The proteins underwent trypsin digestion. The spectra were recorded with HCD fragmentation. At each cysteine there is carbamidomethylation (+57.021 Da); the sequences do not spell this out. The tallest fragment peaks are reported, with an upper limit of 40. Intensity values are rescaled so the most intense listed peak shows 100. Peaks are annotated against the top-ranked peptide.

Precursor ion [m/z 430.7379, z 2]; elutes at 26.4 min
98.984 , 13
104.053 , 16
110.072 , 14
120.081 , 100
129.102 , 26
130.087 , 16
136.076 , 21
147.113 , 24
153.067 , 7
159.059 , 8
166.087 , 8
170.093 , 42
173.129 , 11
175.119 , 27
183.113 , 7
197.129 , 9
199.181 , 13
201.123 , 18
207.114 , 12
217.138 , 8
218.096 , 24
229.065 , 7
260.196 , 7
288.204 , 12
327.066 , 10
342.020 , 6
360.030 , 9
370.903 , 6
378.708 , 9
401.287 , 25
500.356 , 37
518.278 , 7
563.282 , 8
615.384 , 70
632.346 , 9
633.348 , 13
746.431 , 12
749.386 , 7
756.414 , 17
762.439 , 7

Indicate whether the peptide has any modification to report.
No, none.

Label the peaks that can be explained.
{"104.053": "imm. M", "175.119": "y1", "218.096": "a2", "229.065": "b2-NH3", "288.204": "y2", "401.287": "y3", "500.356": "y4", "615.384": "y5", "746.431": "y6"}

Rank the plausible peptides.
* NMDVILR (very high, 99%)